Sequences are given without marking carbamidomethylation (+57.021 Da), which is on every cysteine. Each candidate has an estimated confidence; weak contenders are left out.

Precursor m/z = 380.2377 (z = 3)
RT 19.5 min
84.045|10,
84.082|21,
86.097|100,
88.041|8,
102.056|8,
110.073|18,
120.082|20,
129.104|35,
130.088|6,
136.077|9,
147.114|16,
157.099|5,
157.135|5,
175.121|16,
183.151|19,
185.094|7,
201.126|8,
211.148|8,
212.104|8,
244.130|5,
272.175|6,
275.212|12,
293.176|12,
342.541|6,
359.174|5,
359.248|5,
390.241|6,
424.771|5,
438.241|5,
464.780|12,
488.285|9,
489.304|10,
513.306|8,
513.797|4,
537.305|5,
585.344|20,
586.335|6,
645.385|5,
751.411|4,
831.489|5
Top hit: LPPSVGVVDKK (0.99)
Mods: none
Formula: C52H91N13O15
Theoretical neutral mass: 1137.6758 Da
Precursor mass error: +13.6 ppm
Share of listed intensity explained: 65%
Bond coverage: 8 of 10
Taxon: Homo sapiens
Cleavage: one end was not made by the enzyme
Order not shown by the fragments: S4-V5, G6-V7
Ions assigned: {"86.10": "L/I immonium", "129.10": "y1-H2O", "84.08": "K-NH3 immonium", "183.15": "a2", "147.11": "y1", "275.21": "y2", "464.78": "y9++", "489.30": "y4", "488.29": "b10-NH3++", "211.15": "b2", "513.31": "y10++", "88.04": "D immonium", "185.09": "internal-PS", "130.09": "y1-NH3", "390.24": "y3", "342.54": "y10+++", "438.24": "internal-PPSVG", "831.49": "y8", "157.10": "internal-VG", "645.39": "y6", "244.13": "internal-DK", "537.31": "internal-PPSVGV"}

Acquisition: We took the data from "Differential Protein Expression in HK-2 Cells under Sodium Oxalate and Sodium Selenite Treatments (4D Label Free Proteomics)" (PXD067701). The sample originates from Homo sapiens. Cleaved with trypsin. Acquisition: HCD on Q Exactive.